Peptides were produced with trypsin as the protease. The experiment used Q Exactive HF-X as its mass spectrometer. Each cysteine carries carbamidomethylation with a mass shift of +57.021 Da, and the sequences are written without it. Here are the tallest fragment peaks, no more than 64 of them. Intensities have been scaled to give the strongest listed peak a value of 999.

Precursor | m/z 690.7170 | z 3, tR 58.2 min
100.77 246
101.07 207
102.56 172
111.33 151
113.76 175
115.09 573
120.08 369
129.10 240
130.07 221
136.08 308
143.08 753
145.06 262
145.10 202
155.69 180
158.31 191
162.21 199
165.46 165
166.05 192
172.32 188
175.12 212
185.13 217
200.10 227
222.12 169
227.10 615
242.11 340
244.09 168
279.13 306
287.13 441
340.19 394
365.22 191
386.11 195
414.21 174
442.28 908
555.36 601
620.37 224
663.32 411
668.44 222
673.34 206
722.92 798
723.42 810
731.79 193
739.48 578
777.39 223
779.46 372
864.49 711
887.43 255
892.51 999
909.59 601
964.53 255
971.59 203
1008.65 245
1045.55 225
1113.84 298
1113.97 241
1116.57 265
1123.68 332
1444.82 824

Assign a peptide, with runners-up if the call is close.
AAGSPEIPSHDVGLAILGPLR (very high, 99%)

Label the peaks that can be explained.
115.09 is a(2), 143.08 is b(2), 145.06 is int GS, 175.12 is y(1), 185.13 is int LA, 200.10 is b(3), 227.10 is int PE, 242.11 is int GSP, 287.13 is b(4), 340.19 is int PEI, 442.28 is y(4), 555.36 is y(5), 668.44 is y(6), 722.92 is y(14)^2+, 723.42 is y(14)^2+ iso1, 739.48 is y(7), 779.46 is y(15)^2+, 892.51 is y(17)^2+, 909.59 is y(9), 964.53 is y(19)^2+, 1008.65 is y(10), 1123.68 is y(11), 1444.82 is y(14)

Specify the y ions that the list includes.
y1, y4, y5, y6, y7, y9, y10, y11, y14, y15, y17 and y19.

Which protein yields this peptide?
Transcriptional repressor NrdR (nrdR, P9WIZ1, Mycobacterium tuberculosis), residues 94 to 114.